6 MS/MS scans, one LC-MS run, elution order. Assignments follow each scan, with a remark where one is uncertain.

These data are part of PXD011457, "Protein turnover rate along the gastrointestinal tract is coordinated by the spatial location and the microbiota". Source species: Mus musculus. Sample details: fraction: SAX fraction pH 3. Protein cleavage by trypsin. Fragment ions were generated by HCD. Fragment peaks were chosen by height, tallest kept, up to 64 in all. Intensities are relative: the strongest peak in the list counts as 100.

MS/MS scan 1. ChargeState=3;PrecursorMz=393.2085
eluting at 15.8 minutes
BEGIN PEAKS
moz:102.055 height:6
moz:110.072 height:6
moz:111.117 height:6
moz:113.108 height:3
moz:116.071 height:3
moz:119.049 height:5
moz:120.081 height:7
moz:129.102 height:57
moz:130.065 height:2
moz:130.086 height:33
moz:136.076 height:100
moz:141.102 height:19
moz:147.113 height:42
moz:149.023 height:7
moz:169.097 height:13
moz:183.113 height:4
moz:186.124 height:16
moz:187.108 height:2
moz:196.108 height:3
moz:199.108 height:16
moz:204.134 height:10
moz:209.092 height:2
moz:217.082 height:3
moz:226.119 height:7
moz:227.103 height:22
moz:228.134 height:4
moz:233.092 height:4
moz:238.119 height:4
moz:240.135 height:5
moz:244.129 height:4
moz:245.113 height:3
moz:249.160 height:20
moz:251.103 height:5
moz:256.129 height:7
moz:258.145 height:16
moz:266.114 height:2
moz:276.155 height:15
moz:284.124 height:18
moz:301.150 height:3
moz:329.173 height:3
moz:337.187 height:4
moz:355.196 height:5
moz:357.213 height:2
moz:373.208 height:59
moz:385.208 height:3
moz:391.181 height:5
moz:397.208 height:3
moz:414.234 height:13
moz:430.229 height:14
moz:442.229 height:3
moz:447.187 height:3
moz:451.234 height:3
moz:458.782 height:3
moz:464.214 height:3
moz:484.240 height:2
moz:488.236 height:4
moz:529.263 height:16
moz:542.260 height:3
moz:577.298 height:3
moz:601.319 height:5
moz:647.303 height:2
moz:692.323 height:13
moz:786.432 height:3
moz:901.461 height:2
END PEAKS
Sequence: LYDK[+57.0215]IDPEK [65%] or LYD[+57.0215]KIDPEK [5%] or none of these [30%]
Neutral mass: 1176.604 Da
Assigned peaks, taking the likeliest candidate:
- imm(E), 102.055
- y1-H2O+, 129.102
- y1-NH3+, 130.086
- imm(Y), 136.076
- y1+, 147.113
- y3++, 187.108
- int PE-CO, 199.108
- int PE-H2O, 209.092
- int PE, 227.103
- a2+, 249.160
- y2-H2O+, 258.145
- y2+, 276.155
- int DK[+57.0215], 301.150
- y3-H2O+, 355.196
- y3+, 373.208
- y6-NH3++, 385.208
- int DK[+57.0215]I, 414.234
- y7-H2O++, 442.229
- y7++, 451.234
- int YDK[+57.0215], 464.214
- y4+, 488.236
- int DK[+57.0215]ID, 529.263
- b4+, 577.298
- y5+, 601.319
- y6+, 786.432
- y7+, 901.461

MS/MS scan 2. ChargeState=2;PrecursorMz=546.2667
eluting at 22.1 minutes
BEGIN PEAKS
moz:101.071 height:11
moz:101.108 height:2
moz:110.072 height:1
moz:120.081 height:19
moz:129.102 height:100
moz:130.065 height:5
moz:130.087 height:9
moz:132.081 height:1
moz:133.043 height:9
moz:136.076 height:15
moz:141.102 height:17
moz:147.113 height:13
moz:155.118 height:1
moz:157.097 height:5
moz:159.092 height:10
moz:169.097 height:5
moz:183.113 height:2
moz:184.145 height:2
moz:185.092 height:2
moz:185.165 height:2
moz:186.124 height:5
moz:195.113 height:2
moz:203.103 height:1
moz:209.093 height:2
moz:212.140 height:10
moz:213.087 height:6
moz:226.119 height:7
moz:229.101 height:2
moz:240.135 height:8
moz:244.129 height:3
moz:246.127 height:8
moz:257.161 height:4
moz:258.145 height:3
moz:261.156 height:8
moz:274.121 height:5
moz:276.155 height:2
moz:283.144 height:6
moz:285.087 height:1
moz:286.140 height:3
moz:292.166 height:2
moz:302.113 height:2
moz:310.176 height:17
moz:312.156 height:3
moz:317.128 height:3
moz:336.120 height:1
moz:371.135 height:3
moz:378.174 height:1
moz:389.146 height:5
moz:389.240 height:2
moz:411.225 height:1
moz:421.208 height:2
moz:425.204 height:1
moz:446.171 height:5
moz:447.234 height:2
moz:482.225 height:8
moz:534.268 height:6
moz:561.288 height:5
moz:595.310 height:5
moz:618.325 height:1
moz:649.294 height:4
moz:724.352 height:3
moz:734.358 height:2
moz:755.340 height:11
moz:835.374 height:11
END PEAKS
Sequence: [+57.0215]-AKWDSWNK [65%] or AK[+57.0215]WDSWNK [10%] or none of these [25%]
Neutral mass: 1090.519 Da
Assigned peaks, taking the likeliest candidate:
- a1+, 101.071
- imm(K), 101.108
- y1-H2O+, 129.102
- y1-NH3+, 130.087
- y1+, 147.113
- imm(W), 159.092
- b2-NH3+, 240.135
- y2-NH3+, 244.129
- b2+, 257.161
- y2+, 261.156
- int WDS-H2O, 371.135
- int WDS, 389.146
- y3+, 447.234
- y4+, 534.268
- y5+, 649.294
- y6+, 835.374

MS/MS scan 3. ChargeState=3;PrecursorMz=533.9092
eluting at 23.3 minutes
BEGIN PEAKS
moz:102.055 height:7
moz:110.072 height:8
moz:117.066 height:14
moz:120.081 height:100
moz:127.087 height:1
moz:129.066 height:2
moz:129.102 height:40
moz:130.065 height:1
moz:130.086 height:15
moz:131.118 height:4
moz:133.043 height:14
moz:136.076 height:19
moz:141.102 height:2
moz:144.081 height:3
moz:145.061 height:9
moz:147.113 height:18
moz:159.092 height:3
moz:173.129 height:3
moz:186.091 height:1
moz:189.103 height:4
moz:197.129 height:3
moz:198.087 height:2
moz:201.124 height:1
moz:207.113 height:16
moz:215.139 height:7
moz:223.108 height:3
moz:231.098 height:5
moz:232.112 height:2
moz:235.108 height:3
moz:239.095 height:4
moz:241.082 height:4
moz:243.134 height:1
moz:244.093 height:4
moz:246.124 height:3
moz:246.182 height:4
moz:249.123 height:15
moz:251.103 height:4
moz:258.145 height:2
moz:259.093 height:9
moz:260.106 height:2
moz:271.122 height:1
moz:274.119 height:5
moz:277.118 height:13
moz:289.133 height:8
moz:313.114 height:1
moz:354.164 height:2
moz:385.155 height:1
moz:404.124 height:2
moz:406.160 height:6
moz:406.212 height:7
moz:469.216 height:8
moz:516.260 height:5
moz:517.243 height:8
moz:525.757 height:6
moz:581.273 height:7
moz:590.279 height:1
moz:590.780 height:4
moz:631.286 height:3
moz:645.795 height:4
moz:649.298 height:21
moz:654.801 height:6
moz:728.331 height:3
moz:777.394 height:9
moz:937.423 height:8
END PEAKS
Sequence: GSFEELC[+57.0215]KN[+0.9840]QC[+57.0215]VK [98%]
Bonds covered: 10 of 12; Neutral mass: 1598.706 Da; Order not fixed by the main ion series: G1-S2, N9-Q10
Assigned peaks:
- imm(E), 102.055
- a2+, 117.066
- imm(F), 120.081
- y1-H2O+, 129.102
- y1-NH3+, 130.086
- imm(C(cam)), 133.043
- b2+, 145.061
- y1+, 147.113
- int SF-CO, 207.113
- int EL-CO, 215.139
- int EE-CO, 231.098
- int C[+57.0215]V-CO, 232.112
- int SF, 235.108
- int EE-H2O, 241.082
- int EL, 243.134
- int N[+0.9840]Q, 244.093
- y2+, 246.182
- int FE-CO, 249.123
- int EE, 259.093
- int C[+57.0215]V, 260.106
- b3-H2O+, 274.119
- int FE, 277.118
- int C[+57.0215]K, 289.133
- int N[+0.9840]QC[+57.0215], 404.124
- int FEE, 406.160
- y3+, 406.212
- y7++, 469.216
- y4-H2O+, 516.260
- y4-NH3+, 517.243
- y8++, 525.757
- y9-H2O++, 581.273
- y9++, 590.279
- y10-H2O++, 645.795
- y5+, 649.298
- y10++, 654.801
- y11++, 728.331
- y6+, 777.394
- y7+, 937.423

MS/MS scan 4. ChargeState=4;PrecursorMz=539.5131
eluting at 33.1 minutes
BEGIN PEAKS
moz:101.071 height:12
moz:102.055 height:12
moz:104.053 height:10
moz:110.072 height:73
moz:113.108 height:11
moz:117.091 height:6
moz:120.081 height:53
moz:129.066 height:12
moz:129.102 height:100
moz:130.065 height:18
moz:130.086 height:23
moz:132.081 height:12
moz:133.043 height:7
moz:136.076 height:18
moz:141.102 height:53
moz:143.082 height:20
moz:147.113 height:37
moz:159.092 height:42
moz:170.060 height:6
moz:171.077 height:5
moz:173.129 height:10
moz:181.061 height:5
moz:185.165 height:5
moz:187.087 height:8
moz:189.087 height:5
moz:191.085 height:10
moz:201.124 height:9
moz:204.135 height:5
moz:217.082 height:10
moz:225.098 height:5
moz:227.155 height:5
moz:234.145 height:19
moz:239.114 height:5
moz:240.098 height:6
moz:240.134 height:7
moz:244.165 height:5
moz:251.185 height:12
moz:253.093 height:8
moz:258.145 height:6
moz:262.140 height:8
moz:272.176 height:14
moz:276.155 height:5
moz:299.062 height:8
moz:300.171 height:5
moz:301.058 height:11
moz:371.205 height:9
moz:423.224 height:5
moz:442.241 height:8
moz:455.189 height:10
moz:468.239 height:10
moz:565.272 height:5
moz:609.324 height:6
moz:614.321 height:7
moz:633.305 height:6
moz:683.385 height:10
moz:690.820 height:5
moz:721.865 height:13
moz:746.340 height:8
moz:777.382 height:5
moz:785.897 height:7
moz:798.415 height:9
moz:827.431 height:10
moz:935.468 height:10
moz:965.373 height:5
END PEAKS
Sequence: IWSMKQDAC[+57.0215]VHDLQAHSK picked at isotope +1 [99%]
Bonds covered: 10 of 17; Neutral mass: 2154.023 Da (M+1 peak); Order not fixed by the main ion series: I1-W2, S3-Q6, A8-V10, L13-Q14
Assigned peaks:
- imm(Q), 101.071
- imm(M), 104.053
- imm(H), 110.072
- y1-H2O+, 129.102
- y1-NH3+, 130.086
- imm(C(cam)), 133.043
- y1+, 147.113
- imm(W), 159.092
- y2+, 234.145
- a2+, 272.176
- b2+, 300.171
- y3+, 371.205
- y4+, 442.241
- y8++, 468.239
- y11++, 633.305
- y6+, 683.385
- y12++, 690.820
- y13-NH3++, 746.340
- y7+, 798.415
- y8+, 935.468

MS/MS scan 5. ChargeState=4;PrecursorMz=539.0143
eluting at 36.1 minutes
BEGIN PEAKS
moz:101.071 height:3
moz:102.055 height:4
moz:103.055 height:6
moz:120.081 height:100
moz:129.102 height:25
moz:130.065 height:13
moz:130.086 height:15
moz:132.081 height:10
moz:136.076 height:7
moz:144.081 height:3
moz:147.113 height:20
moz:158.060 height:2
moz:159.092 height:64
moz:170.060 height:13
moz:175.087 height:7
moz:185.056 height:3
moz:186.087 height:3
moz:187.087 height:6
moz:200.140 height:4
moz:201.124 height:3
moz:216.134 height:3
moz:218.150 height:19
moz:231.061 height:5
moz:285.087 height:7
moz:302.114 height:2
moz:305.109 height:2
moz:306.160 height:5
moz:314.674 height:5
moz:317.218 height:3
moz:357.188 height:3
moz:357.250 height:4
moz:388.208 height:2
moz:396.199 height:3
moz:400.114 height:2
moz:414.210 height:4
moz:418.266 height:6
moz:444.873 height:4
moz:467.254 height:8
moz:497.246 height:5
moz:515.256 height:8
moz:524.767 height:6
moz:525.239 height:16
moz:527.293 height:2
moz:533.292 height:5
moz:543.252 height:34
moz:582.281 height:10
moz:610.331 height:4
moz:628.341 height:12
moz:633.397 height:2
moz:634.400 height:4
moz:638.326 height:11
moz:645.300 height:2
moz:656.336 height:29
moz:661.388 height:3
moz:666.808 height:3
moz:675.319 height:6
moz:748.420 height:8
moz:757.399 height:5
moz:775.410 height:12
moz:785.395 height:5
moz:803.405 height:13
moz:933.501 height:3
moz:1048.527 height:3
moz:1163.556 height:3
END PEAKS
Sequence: EARGELFWDDGQSKDTVAK picked at isotope +1 [99%]
Bonds covered: 15 of 18; Neutral mass: 2152.028 Da (M+1 peak); Order not fixed by the main ion series: E1-R3, G11-Q12
Assigned peaks:
- imm(Q), 101.071
- a1+, 102.055
- imm(F), 120.081
- y1-H2O+, 129.102
- y1-NH3+, 130.086
- y1+, 147.113
- imm(W), 159.092
- int GQ, 186.087
- y2-H2O+, 200.140
- y2-NH3+, 201.124
- int SK, 216.134
- y2+, 218.150
- int DD, 231.061
- int WD, 302.114
- y3+, 317.218
- b3+, 357.188
- b4-H2O+, 396.199
- b4+, 414.210
- y4+, 418.266
- y9++, 467.254
- a5+, 515.256
- y10++, 524.767
- b5-H2O+, 525.239
- y5+, 533.292
- b5+, 543.252
- y11++, 582.281
- a6+, 628.341
- b6-H2O+, 638.326
- b6+, 656.336
- y6+, 661.388
- y12-NH3++, 666.808
- y12++, 675.319
- y7+, 748.420
- a7+, 775.410
- b7-H2O+, 785.395
- b7+, 803.405
- y9+, 933.501
- y10+, 1048.527
- y11+, 1163.556

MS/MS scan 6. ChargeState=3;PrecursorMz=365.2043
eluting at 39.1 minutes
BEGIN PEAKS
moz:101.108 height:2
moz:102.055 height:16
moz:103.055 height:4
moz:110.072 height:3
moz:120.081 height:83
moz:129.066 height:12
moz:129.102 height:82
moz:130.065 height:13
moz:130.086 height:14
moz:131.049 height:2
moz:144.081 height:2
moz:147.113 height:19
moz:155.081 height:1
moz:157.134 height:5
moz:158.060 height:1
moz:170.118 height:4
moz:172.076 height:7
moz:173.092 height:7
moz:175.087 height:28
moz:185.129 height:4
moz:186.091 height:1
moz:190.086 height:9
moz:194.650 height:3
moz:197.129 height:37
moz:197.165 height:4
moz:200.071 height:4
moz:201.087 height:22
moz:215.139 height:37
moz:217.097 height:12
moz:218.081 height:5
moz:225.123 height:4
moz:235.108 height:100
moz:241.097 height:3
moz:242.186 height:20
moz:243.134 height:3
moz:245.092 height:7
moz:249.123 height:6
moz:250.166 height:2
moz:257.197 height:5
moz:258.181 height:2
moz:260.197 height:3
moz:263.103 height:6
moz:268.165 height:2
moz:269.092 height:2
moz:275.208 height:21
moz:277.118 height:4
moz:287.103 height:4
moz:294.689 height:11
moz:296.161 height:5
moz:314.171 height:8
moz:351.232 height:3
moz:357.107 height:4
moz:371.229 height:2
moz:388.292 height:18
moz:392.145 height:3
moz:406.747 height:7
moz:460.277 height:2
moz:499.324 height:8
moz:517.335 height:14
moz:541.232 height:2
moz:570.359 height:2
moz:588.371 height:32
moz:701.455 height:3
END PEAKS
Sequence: DFEIAELKK picked at isotope +1 [99%]
Bonds covered: 7 of 8; Neutral mass: 1092.591 Da (M+1 peak); Order not fixed by the main ion series: D1-F2
Assigned peaks:
- imm(K), 101.108
- imm(E), 102.055
- imm(F), 120.081
- y1-H2O+, 129.102
- y1-NH3+, 130.086
- y1+, 147.113
- int IA-CO, 157.134
- int AE-CO, 173.092
- int IA, 185.129
- y3++, 194.650
- int AE, 201.087
- int EI-CO, 215.139
- int EI-H2O, 225.123
- a2+, 235.108
- int LK, 242.186
- int EI, 243.134
- b2-H2O+, 245.092
- int FE-CO, 249.123
- y4-H2O++, 250.166
- y2-H2O+, 257.197
- y2-NH3+, 258.181
- b2+, 263.103
- y2+, 275.208
- int FE, 277.118
- y5++, 294.689
- int EIA-H2O, 296.161
- int EIA, 314.171
- y6++, 351.232
- int ELK, 371.229
- y3+, 388.292
- b3+, 392.145
- y7-H2O++, 406.747
- y4-H2O+, 499.324
- y4+, 517.335
- y5-H2O+, 570.359
- y5+, 588.371
- y6+, 701.455